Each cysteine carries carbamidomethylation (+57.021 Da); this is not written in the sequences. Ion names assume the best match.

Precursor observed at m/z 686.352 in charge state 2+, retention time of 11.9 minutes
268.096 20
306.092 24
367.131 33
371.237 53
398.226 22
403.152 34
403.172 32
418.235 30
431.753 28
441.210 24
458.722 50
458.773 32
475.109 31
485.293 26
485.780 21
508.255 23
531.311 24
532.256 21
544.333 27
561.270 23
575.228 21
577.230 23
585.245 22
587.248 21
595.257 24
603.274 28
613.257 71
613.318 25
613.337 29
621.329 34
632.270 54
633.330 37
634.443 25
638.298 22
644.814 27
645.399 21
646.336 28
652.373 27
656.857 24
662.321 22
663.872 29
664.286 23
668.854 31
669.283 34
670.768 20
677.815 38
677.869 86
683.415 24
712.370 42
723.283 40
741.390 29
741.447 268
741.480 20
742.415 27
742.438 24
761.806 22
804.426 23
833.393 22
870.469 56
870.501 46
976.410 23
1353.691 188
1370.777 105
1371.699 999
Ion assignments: 741.45 [y(7)], 870.47 [y(8)], 403.15 [b(4)], 613.32 [y(12)-NH3++], 613.26 [b(6)-H2O]
Proposed peptides: {"EGDTVEPGNKVAR": 0.90}
Chemical formula: C56H94N18O22; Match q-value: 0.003; Precursor neutral mass: 1370.689 Da

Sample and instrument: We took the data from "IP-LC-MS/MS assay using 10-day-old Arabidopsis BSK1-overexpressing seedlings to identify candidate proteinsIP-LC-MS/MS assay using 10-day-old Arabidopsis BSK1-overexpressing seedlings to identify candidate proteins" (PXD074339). Taxon: Arabidopsis thaliana. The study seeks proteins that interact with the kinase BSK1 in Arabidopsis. Experimental condition: material: seedlings; time: 10 days; extract: anti-GFP immunoprecipitation. The sample was digested using trypsin. Instrument = timsTOF Pro; fragmentation = CID.